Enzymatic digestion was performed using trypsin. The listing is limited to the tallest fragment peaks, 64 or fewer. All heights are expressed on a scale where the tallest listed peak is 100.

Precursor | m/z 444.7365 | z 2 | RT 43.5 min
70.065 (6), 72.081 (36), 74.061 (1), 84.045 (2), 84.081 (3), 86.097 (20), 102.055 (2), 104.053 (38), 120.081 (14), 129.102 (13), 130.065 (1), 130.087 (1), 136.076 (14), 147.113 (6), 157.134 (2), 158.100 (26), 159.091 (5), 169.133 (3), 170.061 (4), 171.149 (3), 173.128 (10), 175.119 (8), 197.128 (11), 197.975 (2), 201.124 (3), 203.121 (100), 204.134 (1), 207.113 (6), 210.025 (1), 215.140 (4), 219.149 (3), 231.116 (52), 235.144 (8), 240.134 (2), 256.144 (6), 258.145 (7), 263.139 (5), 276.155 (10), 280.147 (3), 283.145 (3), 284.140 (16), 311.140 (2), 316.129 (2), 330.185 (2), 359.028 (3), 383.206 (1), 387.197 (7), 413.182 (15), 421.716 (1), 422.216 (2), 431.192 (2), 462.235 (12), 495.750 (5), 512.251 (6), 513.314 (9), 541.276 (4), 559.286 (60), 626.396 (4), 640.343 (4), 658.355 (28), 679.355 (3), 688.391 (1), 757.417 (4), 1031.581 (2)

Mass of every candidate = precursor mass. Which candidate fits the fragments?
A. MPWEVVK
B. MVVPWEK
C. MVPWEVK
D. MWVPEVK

Chosen: B (MVVPWEK). In terms of matched b and y ions, the counts are 2 for A, 9 for B, 4 for C and 2 for D.

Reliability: 99%
Marked peaks: 203.121 -> a_2, 559.286 -> y_4, 231.116 -> b_2, 104.053 -> imm M, 72.081 -> imm V, 658.355 -> y_5, 284.140 -> PW internal, 413.182 -> PWE internal, 129.102 -> y_1-18, 462.235 -> y_3, 197.128 -> VP internal, 276.155 -> y_2, 258.145 -> y_2-18, 512.251 -> VPWE internal, 147.113 -> y_1, 70.065 -> imm P, 256.144 -> PW-28 internal, 159.091 -> imm W, 757.417 -> y_6, 640.343 -> y_5-18, 541.276 -> y_4-18, 84.081 -> imm K-17, 169.133 -> VP-28 internal, 280.147 -> y_4^2, 102.055 -> imm E, 84.045 -> imm E-18, 316.129 -> WE internal, 330.185 -> b_3, 383.206 -> VPW internal, 130.087 -> y_1-17